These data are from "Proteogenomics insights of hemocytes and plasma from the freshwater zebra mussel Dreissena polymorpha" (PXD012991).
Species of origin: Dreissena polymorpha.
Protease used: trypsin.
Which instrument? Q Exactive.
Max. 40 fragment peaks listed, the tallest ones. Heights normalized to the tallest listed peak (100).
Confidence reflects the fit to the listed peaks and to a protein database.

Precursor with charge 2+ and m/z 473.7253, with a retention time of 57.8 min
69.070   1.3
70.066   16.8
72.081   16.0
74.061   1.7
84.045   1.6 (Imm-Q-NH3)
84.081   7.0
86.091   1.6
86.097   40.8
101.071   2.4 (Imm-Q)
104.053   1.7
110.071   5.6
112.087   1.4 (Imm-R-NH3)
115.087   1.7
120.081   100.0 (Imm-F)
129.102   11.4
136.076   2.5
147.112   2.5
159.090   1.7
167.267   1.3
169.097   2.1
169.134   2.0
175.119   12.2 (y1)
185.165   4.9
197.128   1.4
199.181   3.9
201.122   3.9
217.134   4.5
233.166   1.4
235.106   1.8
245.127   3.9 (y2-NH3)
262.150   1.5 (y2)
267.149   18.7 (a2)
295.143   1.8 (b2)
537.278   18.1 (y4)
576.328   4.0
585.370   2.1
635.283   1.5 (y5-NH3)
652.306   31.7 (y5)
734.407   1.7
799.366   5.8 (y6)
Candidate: FFDFQSR - 0.95
Molecular formula: C45H59N11O12
Error: +1.7 ppm
Cleavages seen: 5 of 6
From protein: SH3 and PX domain-containing protein 2A (DPMN_067492, A0A9D3YVC5)
Protein positions: 529-535
Order not shown by the fragments: F4-Q5